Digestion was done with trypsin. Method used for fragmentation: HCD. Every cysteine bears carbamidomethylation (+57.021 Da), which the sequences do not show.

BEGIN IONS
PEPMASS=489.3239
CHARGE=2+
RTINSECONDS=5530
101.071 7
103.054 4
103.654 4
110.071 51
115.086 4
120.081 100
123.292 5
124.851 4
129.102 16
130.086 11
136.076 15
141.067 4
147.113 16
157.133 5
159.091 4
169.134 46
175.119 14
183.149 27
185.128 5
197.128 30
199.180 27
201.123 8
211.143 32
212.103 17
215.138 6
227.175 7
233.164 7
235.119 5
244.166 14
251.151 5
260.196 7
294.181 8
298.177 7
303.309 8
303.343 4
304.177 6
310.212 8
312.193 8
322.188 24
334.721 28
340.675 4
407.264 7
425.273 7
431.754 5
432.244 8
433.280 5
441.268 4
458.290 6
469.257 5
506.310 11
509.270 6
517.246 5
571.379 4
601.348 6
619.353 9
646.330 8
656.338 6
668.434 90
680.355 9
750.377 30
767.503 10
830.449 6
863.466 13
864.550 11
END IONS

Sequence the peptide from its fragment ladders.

For precursor m/z 489.3239 and charge 2+: neutral mass 976.633 Da.

y ions in order from the C-terminus, measured from water plus a proton (19.018):
y1 147.113: +128.095 = K
y2 244.166: +97.053 = P
y4 458.290: +214.124 = a gap consistent with L/I + T
y5 571.379: +113.089 = L/I
y6 668.434: +97.055 = P
y7 767.503: +99.069 = V
y8 864.550: +97.047 = P
What remains between the final y ion and the whole peptide (MH+)? 113.09 = L/I

Here is the b series, read from the N-terminus and starting from a proton (1.007):
b2 211.143: +210.136 = a gap consistent with L/I + P
b3 310.212: +99.069 = V
b4 407.264: +97.052 = P

Together the steps give LPVPL<gap 214.124>PK, with each open stretch written as its mass. Each L may be isoleucine.

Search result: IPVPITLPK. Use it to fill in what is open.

214.124 Da is TL, whose residues add up to 214.132.
Peptide mass: 976.632 Da (calculated).

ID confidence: very high, 99%
Fragment assignments: 129.102: y1-H2O; 130.086: y1-NH3; 147.113: y1; 183.149: a2; 211.143: b2; 244.166: y2; 294.181: int(PVP); 310.212: b3; 312.193: int(PIT); 334.721: y6²⁺; 407.264: b4; 425.273: int(PITL); 441.268: y4-NH3; 458.290: y4; 571.379: y5; 668.434: y6; 767.503: y7; 864.550: y8